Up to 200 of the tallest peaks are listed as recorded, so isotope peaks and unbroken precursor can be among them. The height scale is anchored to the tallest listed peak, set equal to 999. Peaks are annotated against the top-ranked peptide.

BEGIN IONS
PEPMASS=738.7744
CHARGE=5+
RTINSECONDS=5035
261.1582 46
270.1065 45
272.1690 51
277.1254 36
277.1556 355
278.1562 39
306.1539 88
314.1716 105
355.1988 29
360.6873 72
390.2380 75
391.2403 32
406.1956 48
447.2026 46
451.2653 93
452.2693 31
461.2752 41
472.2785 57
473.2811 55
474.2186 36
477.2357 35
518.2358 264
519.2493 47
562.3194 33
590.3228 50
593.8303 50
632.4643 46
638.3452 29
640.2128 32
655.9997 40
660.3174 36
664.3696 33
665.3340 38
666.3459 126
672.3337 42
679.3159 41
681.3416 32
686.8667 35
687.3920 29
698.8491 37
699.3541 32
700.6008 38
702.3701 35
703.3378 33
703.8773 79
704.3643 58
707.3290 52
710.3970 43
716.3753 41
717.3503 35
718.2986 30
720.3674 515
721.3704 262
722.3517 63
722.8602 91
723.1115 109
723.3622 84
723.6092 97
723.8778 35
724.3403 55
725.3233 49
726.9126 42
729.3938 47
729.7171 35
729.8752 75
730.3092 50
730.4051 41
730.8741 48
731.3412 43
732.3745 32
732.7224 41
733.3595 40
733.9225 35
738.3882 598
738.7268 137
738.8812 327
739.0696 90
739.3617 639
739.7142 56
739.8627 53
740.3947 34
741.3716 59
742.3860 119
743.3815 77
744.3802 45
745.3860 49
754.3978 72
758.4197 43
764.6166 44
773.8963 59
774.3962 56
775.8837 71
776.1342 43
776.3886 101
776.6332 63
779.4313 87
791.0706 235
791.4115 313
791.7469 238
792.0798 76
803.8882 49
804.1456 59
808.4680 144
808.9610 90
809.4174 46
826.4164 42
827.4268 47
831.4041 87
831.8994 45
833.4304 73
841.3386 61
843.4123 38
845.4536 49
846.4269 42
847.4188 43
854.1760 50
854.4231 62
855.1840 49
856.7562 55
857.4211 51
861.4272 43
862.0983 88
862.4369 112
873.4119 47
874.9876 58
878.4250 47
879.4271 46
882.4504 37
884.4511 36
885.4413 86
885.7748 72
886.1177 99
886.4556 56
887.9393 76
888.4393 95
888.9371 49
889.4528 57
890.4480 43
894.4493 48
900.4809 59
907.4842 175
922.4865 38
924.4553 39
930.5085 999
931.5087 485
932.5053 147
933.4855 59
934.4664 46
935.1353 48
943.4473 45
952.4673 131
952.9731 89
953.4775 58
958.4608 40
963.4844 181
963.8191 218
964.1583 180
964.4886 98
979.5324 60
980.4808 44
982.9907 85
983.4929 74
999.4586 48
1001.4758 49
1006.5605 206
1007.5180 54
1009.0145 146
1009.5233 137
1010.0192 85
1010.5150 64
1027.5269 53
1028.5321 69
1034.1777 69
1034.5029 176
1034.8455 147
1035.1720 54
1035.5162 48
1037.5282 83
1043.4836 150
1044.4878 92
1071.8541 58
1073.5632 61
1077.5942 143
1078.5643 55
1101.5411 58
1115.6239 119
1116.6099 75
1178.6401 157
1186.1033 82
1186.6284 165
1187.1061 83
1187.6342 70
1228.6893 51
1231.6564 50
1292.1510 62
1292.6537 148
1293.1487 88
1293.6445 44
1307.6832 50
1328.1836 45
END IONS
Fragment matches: y8 = 930.5085, y6 = 720.3674, y8 M+1 = 931.5087, b2 = 277.1556, y20^3+ M+1 = 791.4115, internal-PDPHA = 518.2358, y6 M+1 = 721.3704, y20^3+ M+2 = 791.7469, y20^3+ = 791.0706, y25^3+ M+1 = 963.8191, y25^3+ = 963.4844, y25^3+ M+2 = 964.1583, y27^3+ M+1 = 1034.5029, y22^2+ M+1 = 1292.6537, y8 M+2 = 932.5053, y27^3+ M+2 = 1034.8455, y17^2+ = 1009.0145, y17^2+ M+1 = 1009.5233, y16^2+ = 952.4673, y10 = 1115.6239, internal-LAE = 314.1716, y25^3+ M+3 = 964.4886, y15^2+ M+1 = 888.4393, y3 = 451.2653, y16^2+ M+1 = 952.9731, internal-PHA = 306.1539, y22^2+ M+2 = 1293.1487, y14^2+ = 831.4041, y23^3+ = 885.4413, y17^2+ M+2 = 1010.0192, y20^2+ = 1186.1033, y15^2+ = 887.9393, y20^3+ M+3 = 792.0798, b3 = 390.2380, y23^3+ M+1 = 885.7748, y6^2+ = 360.6873, y27^3+ = 1034.1777, y17^2+ M+3 = 1010.5150, y22^2+ = 1292.1510, y13^2+ = 773.8963, y16^2+ M+2 = 953.4775, y13^2+ M+1 = 774.3962, y27^3+ M+3 = 1035.1720, b5 = 590.3228, y11^2+ = 593.8303, y15^2+ M+2 = 888.9371, y14^2+ M+1 = 831.8994, internal-PGD = 270.1065, y22^2+ M+3 = 1293.6445, b4 = 461.2752, b17^2+ = 958.4608, b2 M+1 = 278.1562, b12^2+ = 660.3174, y6-H2O = 702.3701, y12^2+ = 686.8667, a5 = 562.3194, y6-NH3 = 703.3378, b3 M+1 = 391.2403, y3 M+1 = 452.2693, internal-PEK = 355.1988
Ranking:
1. YILAEPDPHAPDPEKLELDC(pam)WAGKPIPGDLYR, 99%
PTMs: propionamide on C20
Mass error: +3.3 ppm
Backbone bonds with an ion: 19 of 31
Protein match: Set1/Ash2 histone methyltransferase complex subunit ASH2 (ASH2L, Q9UBL3)
Organism: Homo sapiens
Observed mass: 3688.836 Da
Stretches of unproven order: Y1-I2, P6-D7, P8-H9, P11-D12, P13-K15, G23-K24, P25-I26, P27-D29, L30-R32

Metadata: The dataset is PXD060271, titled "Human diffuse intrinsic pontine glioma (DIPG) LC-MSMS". Sample from Homo sapiens. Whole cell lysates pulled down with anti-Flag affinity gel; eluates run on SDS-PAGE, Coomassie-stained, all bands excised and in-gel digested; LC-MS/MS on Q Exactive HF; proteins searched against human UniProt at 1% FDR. The sample was digested using trypsin. Spectra were acquired by HCD fragmentation; the instrument was Q Exactive HF.